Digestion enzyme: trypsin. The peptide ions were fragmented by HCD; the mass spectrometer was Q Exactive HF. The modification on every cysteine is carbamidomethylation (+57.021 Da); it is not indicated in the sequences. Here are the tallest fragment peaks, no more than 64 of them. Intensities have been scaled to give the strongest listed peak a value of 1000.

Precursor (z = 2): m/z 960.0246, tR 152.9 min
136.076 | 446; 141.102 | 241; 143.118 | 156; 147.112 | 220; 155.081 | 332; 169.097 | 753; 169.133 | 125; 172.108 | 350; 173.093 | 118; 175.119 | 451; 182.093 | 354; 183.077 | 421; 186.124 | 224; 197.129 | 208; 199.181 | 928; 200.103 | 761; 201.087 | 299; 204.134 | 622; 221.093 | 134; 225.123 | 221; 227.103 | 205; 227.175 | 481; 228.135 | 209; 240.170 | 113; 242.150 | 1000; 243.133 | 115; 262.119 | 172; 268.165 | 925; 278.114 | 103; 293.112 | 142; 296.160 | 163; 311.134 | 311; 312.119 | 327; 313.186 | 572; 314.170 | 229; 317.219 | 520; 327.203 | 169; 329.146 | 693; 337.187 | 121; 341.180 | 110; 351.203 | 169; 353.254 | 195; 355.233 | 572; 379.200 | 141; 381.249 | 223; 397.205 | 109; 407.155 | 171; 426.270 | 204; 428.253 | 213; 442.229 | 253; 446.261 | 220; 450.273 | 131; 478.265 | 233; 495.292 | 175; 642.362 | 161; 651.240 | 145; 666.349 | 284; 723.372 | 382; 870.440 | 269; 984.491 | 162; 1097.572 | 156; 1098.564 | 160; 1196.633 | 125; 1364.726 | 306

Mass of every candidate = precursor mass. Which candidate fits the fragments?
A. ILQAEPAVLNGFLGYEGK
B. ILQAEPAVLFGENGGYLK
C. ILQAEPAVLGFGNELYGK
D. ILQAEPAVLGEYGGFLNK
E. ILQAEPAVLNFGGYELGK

ILQAEPAVLNFGGYELGK, option E. The counts of b and y ions that match are 11 for A, 8 for B, 10 for C, 8 for D and 14 for E.

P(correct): 0.99
Interpreted peaks: 136.076 [immonium Y]; 147.112 [y1]; 186.124 [y2-H2O]; 199.181 [a2]; 204.134 [y2]; 227.175 [b2]; 262.119 [internal FGG]; 268.165 [internal PAV]; 278.114 [internal GGY]; 311.134 [internal QAE-H2O]; 313.186 [internal LQA]; 317.219 [y3]; 327.203 [internal VLN]; 329.146 [internal QAE]; 355.233 [b3]; 381.249 [internal PAVL]; 407.155 [internal GGYE]; 426.270 [b4]; 428.253 [y4-H2O]; 442.229 [internal LQAE]; 446.261 [y4]; 495.292 [internal PAVLN]; 642.362 [internal PAVLNF]; 666.349 [y6]; 723.372 [y7]; 870.440 [y8]; 984.491 [y9]; 1097.572 [y10]; 1196.633 [y11]; 1364.726 [y13]